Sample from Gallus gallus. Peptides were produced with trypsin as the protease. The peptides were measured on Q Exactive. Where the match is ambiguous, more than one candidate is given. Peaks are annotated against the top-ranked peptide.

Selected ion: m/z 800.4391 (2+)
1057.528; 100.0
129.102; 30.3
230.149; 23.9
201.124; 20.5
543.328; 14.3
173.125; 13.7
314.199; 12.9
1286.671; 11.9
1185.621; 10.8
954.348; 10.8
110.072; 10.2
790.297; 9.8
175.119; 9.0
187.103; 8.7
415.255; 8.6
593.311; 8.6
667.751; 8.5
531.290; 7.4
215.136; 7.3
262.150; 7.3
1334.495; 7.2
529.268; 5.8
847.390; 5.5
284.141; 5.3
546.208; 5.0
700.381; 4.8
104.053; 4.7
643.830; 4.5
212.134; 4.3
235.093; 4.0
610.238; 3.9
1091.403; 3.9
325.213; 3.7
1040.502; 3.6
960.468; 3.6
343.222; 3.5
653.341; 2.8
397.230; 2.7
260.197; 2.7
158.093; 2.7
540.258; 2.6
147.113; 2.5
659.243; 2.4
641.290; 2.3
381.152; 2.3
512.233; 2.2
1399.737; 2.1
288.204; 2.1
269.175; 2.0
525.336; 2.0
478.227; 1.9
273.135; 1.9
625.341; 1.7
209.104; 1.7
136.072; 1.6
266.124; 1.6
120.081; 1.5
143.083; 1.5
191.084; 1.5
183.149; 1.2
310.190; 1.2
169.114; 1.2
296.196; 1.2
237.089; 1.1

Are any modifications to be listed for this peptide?
No modification to report.

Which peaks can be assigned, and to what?
158.093 y1-NH3 | 175.119 y1 | 201.124 b2 | 230.149 int(TK) | 296.196 b3-H2O | 415.255 b4 | 525.336 b5-H2O | 529.268 y9^2 | 531.290 y4 | 593.311 y10^2 | 700.381 y12^2 | 847.390 y7 | 960.468 y8 | 1040.502 y9-NH3 | 1057.528 y9 | 1185.621 y10 | 1286.671 y11

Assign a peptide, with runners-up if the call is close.
SLLTKPLNSDQVER (very high, 99%)

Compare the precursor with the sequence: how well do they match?
From the calculated m/z, 800.4387, an error of +0.5 ppm follows.

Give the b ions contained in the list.
b2 and b4.

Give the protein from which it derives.
Family with sequence similarity 98 member B (FAM98B, A0A8V0ZS11), residues 192 to 205.

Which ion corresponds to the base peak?
The annotation at m/z 1057.528 is y9, which stands for the last 9 residues (PLNSDQVER), charge 1+.